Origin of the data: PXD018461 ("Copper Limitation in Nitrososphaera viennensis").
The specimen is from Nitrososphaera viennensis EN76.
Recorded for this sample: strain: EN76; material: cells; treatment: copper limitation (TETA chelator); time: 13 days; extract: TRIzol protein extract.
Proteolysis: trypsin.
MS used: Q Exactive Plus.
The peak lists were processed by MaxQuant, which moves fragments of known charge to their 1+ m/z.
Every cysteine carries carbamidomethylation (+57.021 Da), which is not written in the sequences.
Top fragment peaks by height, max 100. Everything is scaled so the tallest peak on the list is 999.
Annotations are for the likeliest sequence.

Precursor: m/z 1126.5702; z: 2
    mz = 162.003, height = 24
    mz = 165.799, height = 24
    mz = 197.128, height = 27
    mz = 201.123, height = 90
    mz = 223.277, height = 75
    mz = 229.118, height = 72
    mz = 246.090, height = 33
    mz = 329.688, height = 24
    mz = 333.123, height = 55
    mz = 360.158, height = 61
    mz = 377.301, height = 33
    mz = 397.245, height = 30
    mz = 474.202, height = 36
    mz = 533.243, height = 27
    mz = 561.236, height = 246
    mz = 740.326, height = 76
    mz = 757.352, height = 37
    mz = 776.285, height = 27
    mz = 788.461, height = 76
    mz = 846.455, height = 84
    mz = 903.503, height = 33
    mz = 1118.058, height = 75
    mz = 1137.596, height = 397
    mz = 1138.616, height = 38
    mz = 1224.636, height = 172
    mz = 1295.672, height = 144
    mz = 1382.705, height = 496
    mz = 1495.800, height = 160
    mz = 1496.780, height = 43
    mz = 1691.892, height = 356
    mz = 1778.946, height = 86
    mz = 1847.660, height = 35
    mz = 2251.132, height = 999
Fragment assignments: 197.128 int PV; 201.123 a2; 229.118 b2; 246.090 int MN; 333.123 int MNS; 360.158 b3; 397.245 int SPVI; 474.202 b4; 533.243 a5; 561.236 b5; 740.326 b7-NH3; 757.352 b7; 788.461 y7; 846.455 y16²⁺; 903.503 y8; 1118.058 precursor-NH3²⁺; 1137.596 y10; 1224.636 y11; 1295.672 y12; 1382.705 y13; 1495.800 y14; 1691.892 y16; 1778.946 y17
Suggested sequence: DIMNSPVISASPHDTVRDVAK (high, 99%)
Mods: none
Formula: C95H158N28O33S
Mass error: -0.4 ppm
Explained intensity: 68%
Backbone bonds with an ion: 11 of 20
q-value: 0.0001
Protein's organism: Nitrososphaera viennensis
Residues the ladder does not order: D1-I2, P6-V7, P12-H13, T15-K21